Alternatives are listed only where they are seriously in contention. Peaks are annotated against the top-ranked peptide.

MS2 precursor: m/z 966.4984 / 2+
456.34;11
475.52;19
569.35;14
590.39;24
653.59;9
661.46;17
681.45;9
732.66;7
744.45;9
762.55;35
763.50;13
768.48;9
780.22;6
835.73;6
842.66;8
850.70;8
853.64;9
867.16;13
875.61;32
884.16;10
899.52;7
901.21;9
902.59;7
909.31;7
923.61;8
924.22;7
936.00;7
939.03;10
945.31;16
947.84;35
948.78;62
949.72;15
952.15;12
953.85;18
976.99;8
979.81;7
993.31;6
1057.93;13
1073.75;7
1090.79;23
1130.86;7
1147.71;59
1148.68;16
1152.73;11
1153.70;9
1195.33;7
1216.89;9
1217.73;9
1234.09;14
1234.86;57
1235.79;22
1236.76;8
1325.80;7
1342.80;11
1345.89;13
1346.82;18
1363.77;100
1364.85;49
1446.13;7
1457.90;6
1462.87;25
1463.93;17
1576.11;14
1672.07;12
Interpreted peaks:
475.52  y4
569.35  b5
590.39  y5
661.46  y6
681.45  b6-NH3
744.45  y7-H2O
762.55  y7
763.50  y7 M+1
768.48  b7-NH3
842.66  b8
875.61  y8
901.21  y17-H2O^2
1073.75  y10-NH3
1090.79  y10
1147.71  y11
1148.68  y11 M+1
1152.73  b11-H2O
1217.73  y12-NH3
1234.86  y12
1235.79  y12 M+1
1325.80  b13-NH3
1342.80  b13
1346.82  y13-NH3
1363.77  y13
1364.85  y13 M+1
1457.90  b14
1462.87  y14
1463.93  y14 M+1
1672.07  b16
Matches:
1) LNELVESGNTLTADTLNK (firm, 99%)
Formula: C81H138N22O32
Theoretical neutral mass: 1930.9848 Da
Cleavages seen: 11 of 17
Protein match: Oligopeptidase F (SAMN02745229_00304, A0A1M5QH76)
Position in protein: 471-488
Stretches of unproven order: L1-L4, N9-T10, T15-L16, N17-K18

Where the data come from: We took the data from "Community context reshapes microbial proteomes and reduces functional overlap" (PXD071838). Proteolysis: trypsin. Ions fragmented via CID. Expect fragment mass errors of up to 0.5 m/z.